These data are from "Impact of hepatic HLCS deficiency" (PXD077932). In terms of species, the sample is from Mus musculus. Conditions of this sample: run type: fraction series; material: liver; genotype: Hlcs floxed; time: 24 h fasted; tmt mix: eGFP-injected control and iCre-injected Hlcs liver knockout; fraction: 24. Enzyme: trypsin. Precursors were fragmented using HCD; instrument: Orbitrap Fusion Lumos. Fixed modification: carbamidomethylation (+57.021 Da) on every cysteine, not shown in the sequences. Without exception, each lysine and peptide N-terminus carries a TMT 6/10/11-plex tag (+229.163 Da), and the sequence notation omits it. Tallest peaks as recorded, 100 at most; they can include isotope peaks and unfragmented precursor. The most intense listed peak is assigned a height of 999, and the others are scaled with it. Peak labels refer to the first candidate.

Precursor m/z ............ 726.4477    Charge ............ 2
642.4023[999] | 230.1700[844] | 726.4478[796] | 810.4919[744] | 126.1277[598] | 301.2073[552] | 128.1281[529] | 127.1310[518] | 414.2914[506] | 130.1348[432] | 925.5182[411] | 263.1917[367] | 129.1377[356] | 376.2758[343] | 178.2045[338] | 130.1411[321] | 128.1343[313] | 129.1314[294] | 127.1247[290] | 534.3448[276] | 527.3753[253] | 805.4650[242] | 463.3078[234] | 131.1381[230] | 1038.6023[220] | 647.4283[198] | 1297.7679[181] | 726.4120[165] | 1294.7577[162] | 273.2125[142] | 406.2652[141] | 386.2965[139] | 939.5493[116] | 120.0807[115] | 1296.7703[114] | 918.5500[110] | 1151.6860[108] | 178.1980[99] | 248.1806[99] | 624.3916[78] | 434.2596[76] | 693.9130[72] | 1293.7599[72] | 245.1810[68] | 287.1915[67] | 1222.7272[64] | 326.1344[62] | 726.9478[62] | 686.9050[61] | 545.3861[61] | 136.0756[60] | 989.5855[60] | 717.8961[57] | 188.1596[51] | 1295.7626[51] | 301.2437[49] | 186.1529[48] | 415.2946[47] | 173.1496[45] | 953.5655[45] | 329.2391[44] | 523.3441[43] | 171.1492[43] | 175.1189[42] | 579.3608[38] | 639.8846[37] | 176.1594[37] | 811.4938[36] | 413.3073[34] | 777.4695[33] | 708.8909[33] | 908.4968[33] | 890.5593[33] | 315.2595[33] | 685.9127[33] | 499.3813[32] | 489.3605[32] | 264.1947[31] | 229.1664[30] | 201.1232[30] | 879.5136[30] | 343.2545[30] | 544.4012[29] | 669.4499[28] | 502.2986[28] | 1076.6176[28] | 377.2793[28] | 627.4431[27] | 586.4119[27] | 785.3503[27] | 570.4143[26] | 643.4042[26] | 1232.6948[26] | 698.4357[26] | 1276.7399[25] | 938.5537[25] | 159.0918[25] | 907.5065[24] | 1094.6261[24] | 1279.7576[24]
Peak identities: reporter 126.1277, reporter 127.1247, reporter 127.1310, reporter 128.1281, reporter 128.1343, reporter 129.1314, reporter 129.1377, reporter 130.1348, reporter 130.1411, reporter 131.1381, imm(Y) 136.0756, intact tag 230.1700, a1 273.2125, b1 301.2073, y1 376.2758, y1 13C 377.2793, a2 386.2965, b2 414.2914, b2 13C 415.2946, y2 463.3078, a3 499.3813, b3 527.3753, y3 534.3448, b4-H2O 624.3916, b4 642.4023, b4 13C 643.4042, y4 647.4283, precursor^2 726.4478, precursor^2 13C 726.9478, a5 777.4695, b5 805.4650, y5 810.4919, y5 13C 811.4938, a6 890.5593, y6-H2O 907.5065, y6-NH3 908.4968, b6 918.5500, y6 925.5182, b7 989.5855, y7 1038.6023, b8 1076.6176, y8 1151.6860
Peptide call: AILN[Deamidated]YIASK [99%]
Mods: deamidation on N4 | Elemental formula: C62[13C]8H116N12[15N]2O18 | Theoretical neutral mass: 1450.8801 Da | Precursor error: +0.5 ppm | Explained intensity: 75% | Backbone bonds with an ion: 8 of 8 | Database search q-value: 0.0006 | Species: Mus musculus | Residues the ladder does not order: none